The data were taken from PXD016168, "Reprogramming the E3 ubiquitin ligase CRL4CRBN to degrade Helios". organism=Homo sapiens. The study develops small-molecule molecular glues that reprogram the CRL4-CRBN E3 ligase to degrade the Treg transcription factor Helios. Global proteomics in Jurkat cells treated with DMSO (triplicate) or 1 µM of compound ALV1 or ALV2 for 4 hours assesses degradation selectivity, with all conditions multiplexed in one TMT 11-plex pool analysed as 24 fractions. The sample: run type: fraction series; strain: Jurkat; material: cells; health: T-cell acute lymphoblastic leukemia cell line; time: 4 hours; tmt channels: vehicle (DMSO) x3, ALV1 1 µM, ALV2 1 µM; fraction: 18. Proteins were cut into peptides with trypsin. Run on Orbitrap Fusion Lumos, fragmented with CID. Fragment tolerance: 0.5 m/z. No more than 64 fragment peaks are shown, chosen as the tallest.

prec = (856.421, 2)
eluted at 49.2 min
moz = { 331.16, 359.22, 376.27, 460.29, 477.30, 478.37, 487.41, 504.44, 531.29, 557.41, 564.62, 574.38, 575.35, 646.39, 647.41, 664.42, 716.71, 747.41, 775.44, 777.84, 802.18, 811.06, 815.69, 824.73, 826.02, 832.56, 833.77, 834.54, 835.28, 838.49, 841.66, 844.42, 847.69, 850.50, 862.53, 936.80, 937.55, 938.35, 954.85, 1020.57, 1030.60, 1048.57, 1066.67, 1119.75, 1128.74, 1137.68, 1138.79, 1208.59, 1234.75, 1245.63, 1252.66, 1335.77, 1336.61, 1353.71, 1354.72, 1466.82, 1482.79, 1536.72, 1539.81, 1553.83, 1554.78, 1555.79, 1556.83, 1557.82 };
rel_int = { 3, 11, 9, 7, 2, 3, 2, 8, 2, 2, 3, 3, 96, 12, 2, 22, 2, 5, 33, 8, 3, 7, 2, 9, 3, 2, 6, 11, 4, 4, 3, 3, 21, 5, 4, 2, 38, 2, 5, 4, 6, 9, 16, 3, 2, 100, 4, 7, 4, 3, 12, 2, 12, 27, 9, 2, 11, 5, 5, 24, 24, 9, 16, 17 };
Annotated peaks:
- a1, 331.16
- b1, 359.22
- y1, 376.27
- b2, 460.29
- y2-NH3, 487.41
- y2, 504.44
- b3-H2O, 557.41
- b3, 575.35
- b4, 646.39
- y3, 664.42
- a5, 747.41
- b5, 775.44
- y4-H2O, 832.56
- a6, 834.54
- b6-H2O, 844.42
- prec-H2O^2+, 847.69
- y4, 850.50
- b6, 862.53
- y5, 937.55
- a7, 1020.57
- b7-H2O, 1030.60
- b7, 1048.57
- y6, 1066.67
- y7-H2O, 1119.75
- y7, 1137.68
- y7 isotope, 1138.79
- b8, 1208.59
- y8-H2O, 1234.75
- y8, 1252.66
- y9-H2O, 1335.77
- b9, 1336.61
- y9, 1353.71
- y9 isotope, 1354.72
Possible identities:
1) [TMT6plex]-ETDAESWC[Carbamidomethyl]QK[TMT6plex]: 99%
Chemical formula: C67[13C]8H116N16[15N]2O25S | Monoisotopic mass: 1710.8289 Da | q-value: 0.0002 | Protein: tRNA-splicing endonuclease subunit Sen54 (TSEN54, Q7Z6J9) | Residues: 331-340 | Species: Homo sapiens | Neutral mass: 1710.827 Da | Stretches of unproven order: none